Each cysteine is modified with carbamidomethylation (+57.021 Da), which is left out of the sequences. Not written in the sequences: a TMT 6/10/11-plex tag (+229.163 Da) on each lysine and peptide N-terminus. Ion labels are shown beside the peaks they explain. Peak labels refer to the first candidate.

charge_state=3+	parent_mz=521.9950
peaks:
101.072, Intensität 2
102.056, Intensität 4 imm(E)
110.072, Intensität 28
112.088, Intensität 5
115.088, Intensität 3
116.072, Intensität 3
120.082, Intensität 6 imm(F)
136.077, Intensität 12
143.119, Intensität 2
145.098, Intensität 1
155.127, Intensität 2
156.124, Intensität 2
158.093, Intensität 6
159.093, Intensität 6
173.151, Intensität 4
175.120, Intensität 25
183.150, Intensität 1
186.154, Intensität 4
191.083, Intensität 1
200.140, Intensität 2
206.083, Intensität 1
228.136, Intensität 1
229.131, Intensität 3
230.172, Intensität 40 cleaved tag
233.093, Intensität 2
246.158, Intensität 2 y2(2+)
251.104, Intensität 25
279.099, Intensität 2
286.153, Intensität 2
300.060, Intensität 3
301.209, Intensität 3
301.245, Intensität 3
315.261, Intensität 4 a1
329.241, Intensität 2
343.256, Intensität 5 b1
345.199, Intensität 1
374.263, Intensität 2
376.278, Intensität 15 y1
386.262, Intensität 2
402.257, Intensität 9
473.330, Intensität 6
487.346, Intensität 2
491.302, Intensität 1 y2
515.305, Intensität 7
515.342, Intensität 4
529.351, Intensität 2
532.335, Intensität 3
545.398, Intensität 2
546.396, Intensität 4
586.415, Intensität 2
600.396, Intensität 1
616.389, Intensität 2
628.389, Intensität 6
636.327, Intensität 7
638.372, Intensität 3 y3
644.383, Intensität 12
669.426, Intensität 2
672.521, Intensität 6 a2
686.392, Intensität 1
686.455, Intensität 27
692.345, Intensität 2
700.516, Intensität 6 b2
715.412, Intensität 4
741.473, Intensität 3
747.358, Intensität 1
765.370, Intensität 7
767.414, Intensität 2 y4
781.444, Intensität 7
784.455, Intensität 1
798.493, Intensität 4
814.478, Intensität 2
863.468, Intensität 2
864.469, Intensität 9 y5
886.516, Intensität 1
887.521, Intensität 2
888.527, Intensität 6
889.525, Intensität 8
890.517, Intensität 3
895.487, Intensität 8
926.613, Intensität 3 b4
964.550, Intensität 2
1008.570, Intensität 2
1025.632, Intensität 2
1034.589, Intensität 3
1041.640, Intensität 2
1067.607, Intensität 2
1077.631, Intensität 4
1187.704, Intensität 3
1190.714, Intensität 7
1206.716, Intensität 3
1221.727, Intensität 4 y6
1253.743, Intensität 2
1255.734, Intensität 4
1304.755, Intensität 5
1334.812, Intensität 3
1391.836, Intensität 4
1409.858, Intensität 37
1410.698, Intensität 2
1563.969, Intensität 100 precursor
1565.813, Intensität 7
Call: LKPEFDK
P(correct): 0.90
Modifications: only the fixed ones; Error: -0.6 ppm; Matched intensity: 34%; Backbone bonds with an ion: 6 of 6; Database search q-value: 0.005; Species: Cupriavidus necator; Neutral mass: 1562.963 Da

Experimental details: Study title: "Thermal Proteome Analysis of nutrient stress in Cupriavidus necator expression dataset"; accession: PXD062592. Sample source (organism): Cupriavidus necator H16. The sample: strain: H16; material: cells. Proteins were proteolysed with trypsin. The mass spectrometer was Q Exactive. The software merged each recognised isotope cluster into one peak at charge 1.